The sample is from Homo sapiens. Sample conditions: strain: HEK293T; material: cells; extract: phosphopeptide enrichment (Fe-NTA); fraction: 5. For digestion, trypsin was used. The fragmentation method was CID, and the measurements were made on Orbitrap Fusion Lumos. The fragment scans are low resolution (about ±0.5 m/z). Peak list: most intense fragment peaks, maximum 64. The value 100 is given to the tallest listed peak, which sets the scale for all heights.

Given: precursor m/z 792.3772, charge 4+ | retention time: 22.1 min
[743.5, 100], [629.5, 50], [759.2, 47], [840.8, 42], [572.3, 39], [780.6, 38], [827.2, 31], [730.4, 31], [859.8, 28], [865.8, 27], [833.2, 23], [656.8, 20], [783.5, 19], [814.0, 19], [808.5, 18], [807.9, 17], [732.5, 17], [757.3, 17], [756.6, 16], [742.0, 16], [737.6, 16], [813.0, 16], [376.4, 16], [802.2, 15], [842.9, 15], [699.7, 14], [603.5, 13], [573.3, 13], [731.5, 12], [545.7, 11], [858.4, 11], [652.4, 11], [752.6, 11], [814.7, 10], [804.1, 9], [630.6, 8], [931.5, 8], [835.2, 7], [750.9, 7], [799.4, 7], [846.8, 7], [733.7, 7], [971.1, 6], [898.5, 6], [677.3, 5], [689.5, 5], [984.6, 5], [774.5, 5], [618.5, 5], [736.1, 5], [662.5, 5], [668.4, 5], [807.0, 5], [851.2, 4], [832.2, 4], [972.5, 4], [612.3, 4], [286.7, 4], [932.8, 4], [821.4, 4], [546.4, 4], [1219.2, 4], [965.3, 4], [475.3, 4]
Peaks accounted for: 376.4 (y1); 475.3 (y2); 572.3 (y3); 286.7 (y3^2+); 629.5 (y4); 730.4 (y5); 972.5 (y8); 677.3 (y11^2+); 742.0 (y12^2+); 799.4 (y13^2+); 827.2 (y20^3+); 652.4 (b7^2+); 842.9 (b10^2+); 732.5 (b14^3+); 1219.2 (b17^2+); 612.3 (y4-17); 545.7 (b6-98^2+); 603.5 (b7-98^2+); 984.6 (b13-98^2+); 780.6 (b17-98^3+); 783.5 (y6-18 or b16-18^3+); 858.4 (y7 or b11-98^2+); 865.8 (b19^3+ or b20-98^3+); 573.3 (y3 13C); 630.6 (y4 13C); 731.5 (y5 13C)
Possible identities: {"(tmt)-TK(tmt)FAS(ph)DDEHDEHDENGATGPVK(tmt)": "75%", "(tmt)-T(ph)K(tmt)FASDDEHDEHDENGATGPVK(tmt)": "25%"}
Same sequence; the site is what is uncertain.
Source protein: Lupus La protein (SSB, P05455)
Protein positions: 362-383